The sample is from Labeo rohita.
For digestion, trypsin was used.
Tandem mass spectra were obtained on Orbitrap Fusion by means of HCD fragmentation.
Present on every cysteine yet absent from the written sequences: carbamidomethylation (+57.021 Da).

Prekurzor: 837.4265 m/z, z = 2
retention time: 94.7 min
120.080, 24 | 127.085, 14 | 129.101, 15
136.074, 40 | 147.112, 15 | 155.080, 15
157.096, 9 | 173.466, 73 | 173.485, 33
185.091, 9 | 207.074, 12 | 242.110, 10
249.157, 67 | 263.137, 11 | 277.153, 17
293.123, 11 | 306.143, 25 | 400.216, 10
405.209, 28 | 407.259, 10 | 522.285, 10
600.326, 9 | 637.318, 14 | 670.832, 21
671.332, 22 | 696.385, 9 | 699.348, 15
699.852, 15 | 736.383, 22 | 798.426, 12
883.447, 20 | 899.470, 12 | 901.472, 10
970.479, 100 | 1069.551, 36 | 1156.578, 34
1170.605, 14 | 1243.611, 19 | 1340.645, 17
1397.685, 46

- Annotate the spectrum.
  147.112 y1; 407.259 y3; 522.285 y4; 637.318 y5; 736.383 y6; 883.447 y7; 970.479 y8; 1069.551 y9; 1156.578 y10; 1243.611 y11; 1340.645 y12; 670.832 y12^2; 1397.685 y13; 699.348 y13^2; 277.153 b2; 129.101 y1-18; 249.157 a2; 127.085 internal GP-28; 155.080 internal GP; 157.096 internal PS-28; 185.091 internal PS; 242.110 internal GPS; 120.080 imm(F); 136.074 imm(Y); 671.332 y12^2+i; 699.852 y13^2+i

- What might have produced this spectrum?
  LYGPSSVSFVDDFLK
Assignment confidence: 99%
Close rivals: nothing close

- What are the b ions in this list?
  b2.